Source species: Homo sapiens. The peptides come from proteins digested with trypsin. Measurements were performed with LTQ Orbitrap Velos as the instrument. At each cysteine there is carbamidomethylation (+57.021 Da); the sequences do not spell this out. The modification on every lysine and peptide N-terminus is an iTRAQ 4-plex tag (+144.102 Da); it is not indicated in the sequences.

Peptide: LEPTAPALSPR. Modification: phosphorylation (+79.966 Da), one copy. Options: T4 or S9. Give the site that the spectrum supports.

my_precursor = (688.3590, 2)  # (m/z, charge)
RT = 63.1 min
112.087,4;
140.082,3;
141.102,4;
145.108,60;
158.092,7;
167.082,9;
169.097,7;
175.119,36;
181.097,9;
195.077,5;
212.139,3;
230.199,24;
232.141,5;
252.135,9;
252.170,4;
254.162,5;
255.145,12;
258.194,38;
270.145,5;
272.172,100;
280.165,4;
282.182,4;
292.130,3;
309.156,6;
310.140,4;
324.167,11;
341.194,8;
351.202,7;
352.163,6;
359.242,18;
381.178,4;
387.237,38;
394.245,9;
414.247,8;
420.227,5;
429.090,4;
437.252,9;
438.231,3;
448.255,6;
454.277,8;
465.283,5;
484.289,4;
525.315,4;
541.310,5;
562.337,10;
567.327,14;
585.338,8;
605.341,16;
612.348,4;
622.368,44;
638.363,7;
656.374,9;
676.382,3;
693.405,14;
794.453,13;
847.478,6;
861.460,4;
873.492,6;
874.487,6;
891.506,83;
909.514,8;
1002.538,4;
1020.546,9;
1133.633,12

A modification at S9 accounts for b4 at 585.338 and b5 at 656.374, whereas one at T4 does not. LEPTAPALS(ph)PR, modified at S9.

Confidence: very strong, 99%
Annotation:
  175.119 y1
  272.172 y2
  258.194 b1
  387.237 b2
  484.289 b3
  585.338 b4
  656.374 b5
  158.092 y1-NH3
  254.162 y2-H2O
  255.145 y2-NH3
  341.194 y3-H3PO4
  454.277 y4-H3PO4
  525.315 y5-H3PO4
  622.368 y6-H3PO4
  352.163 y6-NH3^2
  693.405 y7-H3PO4
  794.453 y8-H3PO4
  891.506 y9-H3PO4
  1020.546 y10-H3PO4
  567.327 b4-H2O
  638.363 b5-H2O
  230.199 a1
  359.242 a2
  141.102 int. AP-CO
  169.097 int. AP
  252.135 int. PTA-H2O
  270.145 int. PTA
  282.182 int. PAL
  438.231 int. PTAPA
  112.087 immonium R-NH3
  145.108 whole tag